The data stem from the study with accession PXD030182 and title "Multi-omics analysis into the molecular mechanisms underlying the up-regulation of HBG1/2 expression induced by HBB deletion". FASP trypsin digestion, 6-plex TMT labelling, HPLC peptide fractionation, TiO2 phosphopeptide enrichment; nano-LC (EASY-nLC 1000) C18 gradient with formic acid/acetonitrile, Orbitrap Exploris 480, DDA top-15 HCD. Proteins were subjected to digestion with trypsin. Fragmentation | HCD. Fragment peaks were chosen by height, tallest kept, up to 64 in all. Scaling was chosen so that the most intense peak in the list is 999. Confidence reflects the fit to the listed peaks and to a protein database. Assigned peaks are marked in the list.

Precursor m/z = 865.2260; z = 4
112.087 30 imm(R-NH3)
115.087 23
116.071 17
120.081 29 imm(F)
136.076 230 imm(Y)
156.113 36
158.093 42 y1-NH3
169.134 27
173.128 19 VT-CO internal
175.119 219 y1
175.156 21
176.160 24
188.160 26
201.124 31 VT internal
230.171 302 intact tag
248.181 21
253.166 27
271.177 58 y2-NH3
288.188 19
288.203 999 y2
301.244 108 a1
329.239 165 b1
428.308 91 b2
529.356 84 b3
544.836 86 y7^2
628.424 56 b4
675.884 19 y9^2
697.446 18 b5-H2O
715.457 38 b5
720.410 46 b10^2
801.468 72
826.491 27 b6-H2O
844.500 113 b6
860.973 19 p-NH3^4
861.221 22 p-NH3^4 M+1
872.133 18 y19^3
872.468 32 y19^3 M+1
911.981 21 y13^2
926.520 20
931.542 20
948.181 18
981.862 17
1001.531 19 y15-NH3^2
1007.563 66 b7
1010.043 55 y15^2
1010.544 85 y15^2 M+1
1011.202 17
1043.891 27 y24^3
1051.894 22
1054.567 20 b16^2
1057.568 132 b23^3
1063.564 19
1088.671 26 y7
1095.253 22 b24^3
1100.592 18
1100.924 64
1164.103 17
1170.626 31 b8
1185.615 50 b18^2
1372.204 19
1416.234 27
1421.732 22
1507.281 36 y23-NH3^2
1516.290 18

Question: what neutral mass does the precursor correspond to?
Applying (m/z − 1.00728) × 4 yields 3456.875 Da.

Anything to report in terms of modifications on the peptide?
Yes, the following: a TMT 6/10/11-plex tag on the N-terminus and a TMT 6/10/11-plex tag on K19.

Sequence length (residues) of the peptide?
Length: 25 residues.

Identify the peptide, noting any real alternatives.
{"[TMT6plex]-VVTVSEYYLRPVSQQEFDK[TMT6plex]NTLDLR": "99%"}

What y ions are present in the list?
y1, y2, y7, y9, y13, y15, y19 and y24.

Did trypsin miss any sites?
1 in total, after K19.